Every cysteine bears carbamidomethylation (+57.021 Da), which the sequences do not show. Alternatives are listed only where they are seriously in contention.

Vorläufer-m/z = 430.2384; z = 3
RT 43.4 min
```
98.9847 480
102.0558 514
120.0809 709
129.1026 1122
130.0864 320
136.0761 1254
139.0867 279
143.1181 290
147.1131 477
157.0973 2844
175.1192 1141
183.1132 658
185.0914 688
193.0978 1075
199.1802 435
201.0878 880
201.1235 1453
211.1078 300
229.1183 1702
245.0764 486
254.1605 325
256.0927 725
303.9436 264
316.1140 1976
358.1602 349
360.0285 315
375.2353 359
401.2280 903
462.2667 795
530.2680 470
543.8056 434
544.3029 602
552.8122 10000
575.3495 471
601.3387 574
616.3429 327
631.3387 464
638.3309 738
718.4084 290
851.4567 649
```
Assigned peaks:
mz,ion
102.0558,Imm-E
120.0809,Imm-F
157.0973,a2
175.1192,y1
183.1132,LS-H2O internal
185.0914,b2
201.1235,LS internal
254.1605,PR internal
375.2353,y3
401.2280,y10+++
462.2667,y4
530.2680,PRFE internal
543.8056,y9-H2O++
544.3029,y9-NH3++
552.8122,y9++
575.3495,y5
601.3387,y10++
851.4567,y7
Rank 1: SPPRFELSSLR
Match confidence: 0.99
Modifications: none; Chemical formula: C57H93N17O17; Calculated mass: 1287.6935 Da; From protein: Titin (Ttn, A2ASS6); Residues: 33920-33930; Species: Mus musculus; Observed mass: 1287.693 Da; Residues the ladder does not order: P3-R4, F5-E6, S9-L10

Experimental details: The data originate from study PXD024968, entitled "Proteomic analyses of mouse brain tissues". Material from Mus musculus was analysed. Proteins were proteolysed with trypsin. The instrument in this experiment was Q Exactive HF; ions were fragmented by HCD.